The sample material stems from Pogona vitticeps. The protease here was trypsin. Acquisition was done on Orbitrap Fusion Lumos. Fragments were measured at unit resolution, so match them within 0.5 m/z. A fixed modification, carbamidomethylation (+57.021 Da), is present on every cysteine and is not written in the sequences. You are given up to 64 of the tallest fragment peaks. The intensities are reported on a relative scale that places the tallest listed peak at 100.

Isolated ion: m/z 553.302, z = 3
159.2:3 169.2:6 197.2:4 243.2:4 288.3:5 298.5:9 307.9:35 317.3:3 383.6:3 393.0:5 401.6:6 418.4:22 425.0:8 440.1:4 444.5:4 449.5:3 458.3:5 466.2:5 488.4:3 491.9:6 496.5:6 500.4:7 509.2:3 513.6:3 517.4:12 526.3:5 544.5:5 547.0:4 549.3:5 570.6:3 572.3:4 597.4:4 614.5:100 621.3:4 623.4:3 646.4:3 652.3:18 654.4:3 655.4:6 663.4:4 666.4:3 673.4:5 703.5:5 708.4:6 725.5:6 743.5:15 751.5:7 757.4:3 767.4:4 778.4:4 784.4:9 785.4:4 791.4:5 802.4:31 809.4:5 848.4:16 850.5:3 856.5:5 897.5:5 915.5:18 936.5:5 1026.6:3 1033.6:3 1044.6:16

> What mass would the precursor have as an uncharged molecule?
1656.884 Da, from (m/z − 1.00728) × 3.

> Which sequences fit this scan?
  WKGSLTELEPVTAAR: 99%

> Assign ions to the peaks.
y(3) (317.3), y(4) (418.4), y(5) (517.4), y(6) (614.5), y(6)^2 (307.9), y(7) (743.5), y(8) (856.5), b(5) (572.3), b(6) (673.4), b(7) (802.4), b(8) (915.5), b(8)^2 (458.3), b(9) (1044.6), y(5)-NH3 (500.4), y(6)-NH3 (597.4), y(7)-H2O (725.5), b(6)-H2O (655.4), b(7)-H2O (784.4), b(8)-H2O (897.5), b(9)-H2O (1026.6), b(7)-H2O M+1 (785.4)

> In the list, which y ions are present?
y3, y4, y5, y6, y7 and y8.